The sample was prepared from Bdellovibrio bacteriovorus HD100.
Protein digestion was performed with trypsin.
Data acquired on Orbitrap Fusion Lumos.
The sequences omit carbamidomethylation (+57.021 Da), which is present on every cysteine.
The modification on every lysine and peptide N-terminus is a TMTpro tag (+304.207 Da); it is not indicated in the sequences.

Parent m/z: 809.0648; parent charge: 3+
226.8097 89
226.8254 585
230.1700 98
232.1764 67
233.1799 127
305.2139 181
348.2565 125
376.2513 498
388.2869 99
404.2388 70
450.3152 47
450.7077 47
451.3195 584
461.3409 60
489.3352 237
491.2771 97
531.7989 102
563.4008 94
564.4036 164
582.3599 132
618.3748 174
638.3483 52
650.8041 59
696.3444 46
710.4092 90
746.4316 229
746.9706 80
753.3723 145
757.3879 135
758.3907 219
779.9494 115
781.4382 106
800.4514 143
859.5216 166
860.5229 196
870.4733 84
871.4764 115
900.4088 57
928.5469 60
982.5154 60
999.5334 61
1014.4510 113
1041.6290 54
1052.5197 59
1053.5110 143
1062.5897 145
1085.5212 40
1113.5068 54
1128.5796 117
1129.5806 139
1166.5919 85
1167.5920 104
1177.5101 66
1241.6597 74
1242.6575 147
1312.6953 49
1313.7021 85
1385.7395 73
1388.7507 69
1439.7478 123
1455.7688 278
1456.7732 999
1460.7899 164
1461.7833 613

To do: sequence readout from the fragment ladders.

Since the precursor at m/z 809.0648 has charge 3+, its neutral mass is 2424.173 Da.

y series, read from the C-terminus, starting from water plus a proton (19.018):
y1 451.3195: +432.3017 = K(+304.21)
y2 582.3599: +131.0404 = M
y 1062.5897: +480.2298 = an unread stretch
Subtract the last y ion from the whole peptide (MH+): 1362.59 = an unread stretch

b ladder from the N-terminus, baseline proton = 1.007:
b1 376.2513: +375.2440 = A with the terminal +304.21
b2 491.2771: +115.0258 = D
b3 638.3483: +147.0712 = F
b4 753.3723: +115.0240 = D
b5 900.4088: +147.0365 = M(+15.99)
b6 1014.4510: +114.0422 = N
b7 1177.5101: +163.0591 = Y

Joining the ladders at b 1177.5101 and y 1062.5897: 186.09 = W

From these steps alone: ADFDM[+15.9949]NYW[480.2298]MK.

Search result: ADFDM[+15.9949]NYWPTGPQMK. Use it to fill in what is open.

The gap of 480.2298 is PTGPQ, calculated 480.233.
Total: 2424.174 Da calculated, 2424.173 Da from the precursor.

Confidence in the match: 99%
Peak identities: 451.3195: y_1 | 376.2513: b_1 | 305.2139: cleaved tag | 753.3723: b_4 | 1062.5897: y_7 | 582.3599: y_2 | 348.2565: a_1 | 1014.4510: b_6 | 531.7989: y_7²⁺ | 491.2771: b_2 | 404.2388: y_4²⁺ | 1177.5101: b_7 | 900.4088: b_5 | 638.3483: b_3